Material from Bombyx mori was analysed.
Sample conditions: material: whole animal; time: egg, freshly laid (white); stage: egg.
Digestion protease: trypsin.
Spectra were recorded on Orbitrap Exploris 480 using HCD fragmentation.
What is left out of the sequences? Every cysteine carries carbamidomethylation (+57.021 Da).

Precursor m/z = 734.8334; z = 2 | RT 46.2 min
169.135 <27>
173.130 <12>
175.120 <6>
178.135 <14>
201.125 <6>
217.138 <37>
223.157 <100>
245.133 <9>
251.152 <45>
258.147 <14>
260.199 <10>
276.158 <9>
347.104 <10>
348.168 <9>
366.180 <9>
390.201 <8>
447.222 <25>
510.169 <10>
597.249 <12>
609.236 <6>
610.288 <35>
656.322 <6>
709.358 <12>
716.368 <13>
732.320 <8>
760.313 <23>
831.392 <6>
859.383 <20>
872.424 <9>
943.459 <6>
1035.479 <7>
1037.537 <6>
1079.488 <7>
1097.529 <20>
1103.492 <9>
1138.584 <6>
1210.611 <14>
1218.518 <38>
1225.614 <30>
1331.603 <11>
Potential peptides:
1. HIDCAYVYGNEK (99%)
Modifications: only the fixed ones
Formula: C64H93N17O21S
Monoisotopic mass: 1467.6453 Da
Intensity explained: 64%
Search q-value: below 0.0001
Measured neutral mass: 1467.652 Da
Order not fixed by the main ion series: E11-K12
Marked peaks:
* 223.157 = a(2)
* 251.152 = b(2)
* 258.147 = y(2)-18
* 276.158 = y(2)
* 347.104 = internal DCA
* 348.168 = b(3)-18
* 366.180 = b(3)
* 390.201 = y(3)
* 447.222 = y(4)
* 510.169 = internal DCAY
* 597.249 = b(5)
* 610.288 = y(5)
* 709.358 = y(6)
* 732.320 = a(6)
* 760.313 = b(6)
* 831.392 = a(7)
* 859.383 = b(7)
* 872.424 = y(7)
* 943.459 = y(8)
* 1103.492 = y(9)
* 1218.518 = y(10)
* 1331.603 = y(11)